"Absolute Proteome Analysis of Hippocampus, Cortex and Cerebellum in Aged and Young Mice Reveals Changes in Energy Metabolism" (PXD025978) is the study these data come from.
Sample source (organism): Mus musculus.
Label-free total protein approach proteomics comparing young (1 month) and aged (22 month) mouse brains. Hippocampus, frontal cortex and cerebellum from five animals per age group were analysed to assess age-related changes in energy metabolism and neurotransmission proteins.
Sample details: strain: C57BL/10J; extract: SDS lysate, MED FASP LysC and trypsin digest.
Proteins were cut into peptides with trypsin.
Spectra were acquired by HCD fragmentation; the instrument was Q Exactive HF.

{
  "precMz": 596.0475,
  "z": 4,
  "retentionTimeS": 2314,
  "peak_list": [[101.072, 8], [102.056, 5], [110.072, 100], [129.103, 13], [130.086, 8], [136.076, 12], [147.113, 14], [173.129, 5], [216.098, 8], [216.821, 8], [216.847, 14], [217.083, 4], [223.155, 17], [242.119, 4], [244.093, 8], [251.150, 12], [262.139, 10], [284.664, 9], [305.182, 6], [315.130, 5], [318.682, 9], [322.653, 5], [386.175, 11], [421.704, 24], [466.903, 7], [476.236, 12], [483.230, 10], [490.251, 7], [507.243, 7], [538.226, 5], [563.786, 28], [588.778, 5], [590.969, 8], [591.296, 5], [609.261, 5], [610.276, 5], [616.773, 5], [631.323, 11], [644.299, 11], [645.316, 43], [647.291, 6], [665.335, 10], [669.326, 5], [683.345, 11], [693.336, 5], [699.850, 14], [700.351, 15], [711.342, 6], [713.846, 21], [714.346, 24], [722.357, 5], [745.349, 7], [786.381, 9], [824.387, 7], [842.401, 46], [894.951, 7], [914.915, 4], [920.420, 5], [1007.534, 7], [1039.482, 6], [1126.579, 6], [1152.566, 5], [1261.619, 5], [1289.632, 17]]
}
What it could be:
1. HIVERNTEFYHIPTHSDASK - 0.99
Modifications: none | Chemical formula: C105H157N31O33 | Mass error: +2.0 ppm | Explained intensity: 64% | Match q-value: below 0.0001 | Order not shown by the fragments: H1-I2, V3-E8, S16-D17, A18-S19
Fragment assignments: 110.072 [imm H]; 842.401 [y8]; 645.316 [b10(2+)]; 563.786 [b9(2+)]; 421.704 [y8(2+)]; 714.346 [b11(2+) iso1]; 713.846 [b11(2+)]; 223.155 [a2]; 1289.632 [b10]; 147.113 [y1]; 129.103 [y1-18]; 251.150 [b2]; 136.076 [imm Y]; 476.236 [b11(3+)]; 644.299 [y6]; 130.086 [y1-17]; 216.098 [int NT]; 490.251 [b8(2+)]; 745.349 [y7]; 507.243 [y5]; 824.387 [y8-18]; 1126.579 [b9]; 305.182 [y3]; 322.653 [y6(2+)]; 538.226 [int PTHSD]; 609.261 [int PTHSDA]; 693.336 [y12-17(2+)]; 102.056 [imm E]